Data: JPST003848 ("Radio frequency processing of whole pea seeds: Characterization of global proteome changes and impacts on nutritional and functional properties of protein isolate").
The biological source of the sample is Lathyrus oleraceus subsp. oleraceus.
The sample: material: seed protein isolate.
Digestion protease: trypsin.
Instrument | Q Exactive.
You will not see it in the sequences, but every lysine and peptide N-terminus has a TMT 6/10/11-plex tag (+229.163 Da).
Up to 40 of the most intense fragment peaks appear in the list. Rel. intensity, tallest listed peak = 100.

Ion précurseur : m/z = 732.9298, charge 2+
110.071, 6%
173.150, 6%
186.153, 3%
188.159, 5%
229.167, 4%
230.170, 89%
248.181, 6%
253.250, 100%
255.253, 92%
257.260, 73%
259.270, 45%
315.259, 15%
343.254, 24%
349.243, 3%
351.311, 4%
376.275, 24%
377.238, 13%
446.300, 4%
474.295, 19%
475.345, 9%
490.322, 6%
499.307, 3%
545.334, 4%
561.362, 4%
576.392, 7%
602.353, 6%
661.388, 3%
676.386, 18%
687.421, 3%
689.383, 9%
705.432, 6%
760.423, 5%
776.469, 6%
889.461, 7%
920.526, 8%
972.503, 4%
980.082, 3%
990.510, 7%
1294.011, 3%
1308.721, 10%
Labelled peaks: 376.275 (y1 +K) | 475.345 (y2 +V) | 576.392 (y3 +T) | 705.432 (y4 +E) | 776.469 (y5 +A) | 920.526 (y7 +GS) | 343.254 (b1 +L) | 474.295 (b2 +M) | 545.334 (b3 +A) | 602.353 (b4 +G) | 689.383 (b5 +S) | 760.423 (b6 +A) | 889.461 (b7 +E) | 990.510 (b8 +T) | 687.421 (y4-H2O) | 972.503 (b8-H2O) | 315.259 (a1) | 446.300 (a2) | 661.388 (a5) | 230.170 (cleaved tag)
Sequence: LMAGSAETVK (99%)
Mods: only the fixed ones; Formula: C58[13C]8H115N13[15N]2O19S; Mass error: +1.8 ppm; Intensity explained: 39%; Backbone bonds with an ion: 9 of 9; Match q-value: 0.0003; From protein: Succinate-semialdehyde dehydrogenase (KIW84_010327, A0A9D4YJN2); Taxon: Pisum sativum; Measured neutral mass: 1463.845 Da